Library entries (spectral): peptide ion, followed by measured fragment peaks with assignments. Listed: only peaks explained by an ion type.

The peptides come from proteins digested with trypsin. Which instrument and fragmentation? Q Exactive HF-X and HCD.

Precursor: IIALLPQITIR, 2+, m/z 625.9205
175.121 5 y1
183.152 1 internal-LP-CO
197.131 1 internal-IT-H2O
199.183 46 a2
211.146 1 internal-LP
215.142 1 internal-IT
226.121 2 internal-PQ
227.178 34 b2
298.216 60 b3
339.205 2 internal-LPQ
364.230 9 y6 2+
383.307 13 a4
389.255 2 y3
411.302 27 b4
420.776 2 y7 2+
496.392 2 a5
502.344 1 y4
524.391 2 b5
630.399 2 y5
710.431 3 y6-NH3
727.455 100 y6
840.541 24 y7
953.629 15 y8
1024.664 52 y9
1137.747 1 y10
How sure: high